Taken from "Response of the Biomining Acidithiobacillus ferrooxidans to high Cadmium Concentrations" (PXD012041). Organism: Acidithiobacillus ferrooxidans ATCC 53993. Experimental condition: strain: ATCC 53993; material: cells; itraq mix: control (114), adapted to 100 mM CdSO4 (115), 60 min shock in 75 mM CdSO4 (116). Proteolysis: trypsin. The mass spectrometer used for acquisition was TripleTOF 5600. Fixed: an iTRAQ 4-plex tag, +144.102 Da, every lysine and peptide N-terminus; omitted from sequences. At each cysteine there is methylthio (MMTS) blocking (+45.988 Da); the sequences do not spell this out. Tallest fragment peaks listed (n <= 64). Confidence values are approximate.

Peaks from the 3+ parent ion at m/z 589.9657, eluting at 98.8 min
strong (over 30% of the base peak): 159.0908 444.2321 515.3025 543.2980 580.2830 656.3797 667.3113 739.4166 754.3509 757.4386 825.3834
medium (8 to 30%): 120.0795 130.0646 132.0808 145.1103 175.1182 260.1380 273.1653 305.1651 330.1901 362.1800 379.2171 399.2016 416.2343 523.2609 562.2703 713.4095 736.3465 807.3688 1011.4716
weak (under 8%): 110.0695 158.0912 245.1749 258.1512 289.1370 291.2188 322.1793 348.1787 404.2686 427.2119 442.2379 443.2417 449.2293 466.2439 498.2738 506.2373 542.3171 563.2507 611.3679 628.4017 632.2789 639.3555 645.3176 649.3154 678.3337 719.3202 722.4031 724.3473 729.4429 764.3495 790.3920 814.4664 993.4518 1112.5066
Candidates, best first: {"QGNVLTWASSGGSGFR": "secure"}
Monoisotopic mass: 1766.8822 Da
Precursor error: -3.9 ppm
Share of listed intensity explained: 79%
Backbone bonds with an ion: 13 of 15
Protein match: Small ribosomal subunit protein uS11 (rpsK, A0A2W1K8A7)
Position in protein: 40-55
Ion assignments: b3 at 444.2321; b4 at 543.2980; y8 at 754.3509; imm. W at 159.0908; b6-H2O at 739.4166; a4 at 515.3025; y9 at 825.3834; y6 at 580.2830; y7 at 667.3113; b5 at 656.3797; b6 at 757.4386; a3 at 416.2343; y9-H2O at 807.3688; b1 at 273.1653; y5 at 523.2609; imm. F at 120.0795; y8-H2O at 736.3465; y10 at 1011.4716; y1 at 175.1182; whole tag at 145.1103; y6-H2O at 562.2703; y3-NH3 at 362.1800; y2-NH3 at 305.1651; b2 at 330.1901; y4 at 466.2439; y1-NH3 at 158.0912; y10++ at 506.2373; b3-NH3 at 427.2119; y11 at 1112.5066; b5-NH3 at 639.3555; y10-H2O at 993.4518; a1 at 245.1749; y6-NH3 at 563.2507; y7-H2O at 649.3154